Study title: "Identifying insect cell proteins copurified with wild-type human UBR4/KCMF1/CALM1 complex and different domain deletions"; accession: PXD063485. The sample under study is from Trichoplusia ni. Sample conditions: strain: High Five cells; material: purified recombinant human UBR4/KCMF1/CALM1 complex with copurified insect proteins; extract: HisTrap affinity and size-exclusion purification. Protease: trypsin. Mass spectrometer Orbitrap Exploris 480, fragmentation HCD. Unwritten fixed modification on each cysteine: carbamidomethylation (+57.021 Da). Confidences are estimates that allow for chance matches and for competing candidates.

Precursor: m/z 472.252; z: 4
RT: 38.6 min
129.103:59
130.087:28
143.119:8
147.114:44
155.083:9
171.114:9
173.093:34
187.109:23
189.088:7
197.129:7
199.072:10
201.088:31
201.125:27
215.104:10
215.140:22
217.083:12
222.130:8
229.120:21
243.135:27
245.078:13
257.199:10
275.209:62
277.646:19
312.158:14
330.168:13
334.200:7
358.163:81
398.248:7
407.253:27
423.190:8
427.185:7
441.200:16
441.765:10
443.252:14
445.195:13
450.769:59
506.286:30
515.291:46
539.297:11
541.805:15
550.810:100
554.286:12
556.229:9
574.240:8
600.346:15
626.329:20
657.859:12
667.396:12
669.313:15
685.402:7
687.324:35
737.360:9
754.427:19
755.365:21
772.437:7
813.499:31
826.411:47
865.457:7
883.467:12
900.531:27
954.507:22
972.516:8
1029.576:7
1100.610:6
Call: IEDLTDVAESPLRGDKK
Match probability: 99%
PTMs: none; Share of listed intensity explained: 77%; Bonds covered: 10 of 16; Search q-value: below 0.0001; Neutral mass: 1884.979 Da; Order taken from the database: I1-E2, L4-T5, P11-D15
Annotation: {"550.810": "y10^2", "358.163": "b3", "275.209": "y2", "450.769": "y8^2", "129.103": "y1-18", "515.291": "y9^2", "147.114": "y1", "687.324": "b6", "173.093": "internal AE-28", "813.499": "y7", "201.088": "internal AE", "506.286": "y9-18^2", "130.087": "y1-17", "900.531": "y8", "243.135": "b2", "201.125": "internal DL-28", "407.253": "y7^2", "187.109": "y3-17^2", "215.140": "a2", "229.120": "internal DL", "600.346": "y11^2", "669.313": "b6-18", "541.805": "y10-18^2", "445.195": "internal DLTD", "330.168": "a3", "245.078": "internal ED", "217.083": "internal TD", "667.396": "internal PLRGDK", "554.286": "b5-18", "657.859": "y12^2", "539.297": "internal PLRGD", "257.199": "y2-18", "199.072": "internal TD-18", "215.104": "internal DV", "441.765": "y8-18^2", "171.114": "internal VA", "143.119": "internal VA-28", "398.248": "y7-18^2", "189.088": "internal TD-28", "1029.576": "y9", "1100.610": "y10"}